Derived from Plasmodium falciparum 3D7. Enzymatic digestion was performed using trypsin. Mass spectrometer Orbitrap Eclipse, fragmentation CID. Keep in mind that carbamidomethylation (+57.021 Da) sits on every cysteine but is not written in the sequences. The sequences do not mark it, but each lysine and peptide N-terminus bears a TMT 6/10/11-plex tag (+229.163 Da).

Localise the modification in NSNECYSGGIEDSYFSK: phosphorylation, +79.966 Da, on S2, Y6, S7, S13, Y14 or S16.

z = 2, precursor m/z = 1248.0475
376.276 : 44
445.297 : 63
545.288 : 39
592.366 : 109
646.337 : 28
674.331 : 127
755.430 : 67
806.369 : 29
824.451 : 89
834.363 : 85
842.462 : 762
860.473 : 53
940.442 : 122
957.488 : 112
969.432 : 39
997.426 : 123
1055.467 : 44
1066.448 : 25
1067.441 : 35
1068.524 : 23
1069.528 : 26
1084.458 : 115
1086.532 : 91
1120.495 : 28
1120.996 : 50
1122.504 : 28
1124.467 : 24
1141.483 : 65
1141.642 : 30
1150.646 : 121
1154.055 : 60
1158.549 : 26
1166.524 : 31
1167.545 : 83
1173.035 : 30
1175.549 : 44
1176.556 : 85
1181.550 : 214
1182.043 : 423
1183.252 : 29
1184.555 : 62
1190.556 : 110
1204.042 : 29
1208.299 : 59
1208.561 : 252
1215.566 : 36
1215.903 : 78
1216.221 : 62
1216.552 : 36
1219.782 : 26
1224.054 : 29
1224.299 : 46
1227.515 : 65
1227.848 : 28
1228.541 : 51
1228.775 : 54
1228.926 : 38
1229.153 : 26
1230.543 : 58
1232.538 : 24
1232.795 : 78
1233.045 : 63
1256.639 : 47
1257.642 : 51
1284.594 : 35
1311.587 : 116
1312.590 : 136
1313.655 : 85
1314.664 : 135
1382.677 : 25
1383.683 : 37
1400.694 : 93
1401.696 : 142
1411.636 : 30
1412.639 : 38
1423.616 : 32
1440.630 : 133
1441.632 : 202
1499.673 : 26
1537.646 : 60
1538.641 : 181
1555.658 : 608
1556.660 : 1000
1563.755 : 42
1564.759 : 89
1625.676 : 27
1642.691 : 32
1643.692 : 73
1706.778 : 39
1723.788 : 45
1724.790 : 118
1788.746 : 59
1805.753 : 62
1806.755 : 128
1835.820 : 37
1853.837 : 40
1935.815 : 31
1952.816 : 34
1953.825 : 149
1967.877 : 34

site: S16 | peptide: NSNECYSGGIEDSYFS(+79.97)K. Fits S16, not Y14: b14 at 1805.753 and b15 at 1952.816. S16, not S13, is consistent with b13 at 1642.691, b14 at 1805.753 and b15 at 1952.816. What is seen for y5 at 940.442, b11 at 1440.630 and b12 at 1555.658 fits S16 and does not fit S7.

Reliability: 0.99
Ions assigned:
mz,ion
376.276,y1
445.297,y2-H3PO4
545.288,b3
592.366,y3-H3PO4
646.337,a4
674.331,b4
755.430,y4-H3PO4
806.369,a5
834.363,b5
842.462,y5-H3PO4
940.442,y5
957.488,y6-H3PO4
969.432,a6
997.426,b6
1055.467,y6
1066.448,b7-H2O
1067.441,b7-NH3
1084.458,b7
1086.532,y7-H3PO4
1141.483,b8
1256.639,y9-H3PO4
1257.642,y9-H3PO4 isotope
1311.587,b10
1312.590,b10 isotope
1313.655,y10-H3PO4
1314.664,y10-H3PO4 isotope
1400.694,y11-H3PO4
1401.696,y11-H3PO4 isotope
1411.636,y10
1412.639,a11
1440.630,b11
1441.632,b11 isotope
1537.646,b12-H2O
1538.641,b12-NH3
1555.658,b12
1556.660,b12 isotope
1563.755,y12-H3PO4
1625.676,b13-NH3
1642.691,b13
1723.788,y13-H3PO4
1805.753,b14
1806.755,b14 isotope
1952.816,b15